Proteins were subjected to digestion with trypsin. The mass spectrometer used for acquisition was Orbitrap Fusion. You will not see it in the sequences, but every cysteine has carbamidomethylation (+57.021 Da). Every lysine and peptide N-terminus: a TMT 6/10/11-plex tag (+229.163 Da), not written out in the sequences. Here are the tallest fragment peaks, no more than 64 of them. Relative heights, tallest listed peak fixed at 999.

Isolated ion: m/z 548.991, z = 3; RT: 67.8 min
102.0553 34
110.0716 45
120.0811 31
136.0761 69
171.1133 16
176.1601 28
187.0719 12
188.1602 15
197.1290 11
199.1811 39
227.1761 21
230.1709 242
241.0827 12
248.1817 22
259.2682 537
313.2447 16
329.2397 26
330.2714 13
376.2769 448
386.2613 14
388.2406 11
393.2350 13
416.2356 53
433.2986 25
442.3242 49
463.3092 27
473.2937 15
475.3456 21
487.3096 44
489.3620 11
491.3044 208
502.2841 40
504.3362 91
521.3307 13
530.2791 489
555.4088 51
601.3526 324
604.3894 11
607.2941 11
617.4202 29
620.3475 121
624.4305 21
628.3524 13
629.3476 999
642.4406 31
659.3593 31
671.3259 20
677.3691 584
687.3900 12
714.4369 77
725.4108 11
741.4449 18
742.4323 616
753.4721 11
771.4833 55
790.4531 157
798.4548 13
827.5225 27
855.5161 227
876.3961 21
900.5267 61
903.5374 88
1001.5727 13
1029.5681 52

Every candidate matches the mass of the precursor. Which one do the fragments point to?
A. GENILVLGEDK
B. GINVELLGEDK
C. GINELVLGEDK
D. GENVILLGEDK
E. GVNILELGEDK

The answer is D, GENVILLGEDK. Matches among the b and y ions: 8 for A, 8 for B, 6 for C, 11 for D and 7 for E.

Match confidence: 99%
Peak labels: 629.3476 b4, 742.4323 b5, 677.3691 y4, 530.2791 b3, 376.2769 y1, 601.3526 a4, 230.1709 intact tag, 855.5161 b6, 491.3044 y2, 790.4531 y5, 620.3475 y3, 903.5374 y6, 714.4369 a5, 416.2356 b2, 502.2841 a3, 199.1811 int IL-CO, 102.0553 Imm-E, 659.3593 y4-H2O, 827.5225 a6, 227.1761 int IL, 171.1133 int LG, 473.2937 y2-H2O, 187.0719 int GE, 388.2406 a2, 725.4108 b5-NH3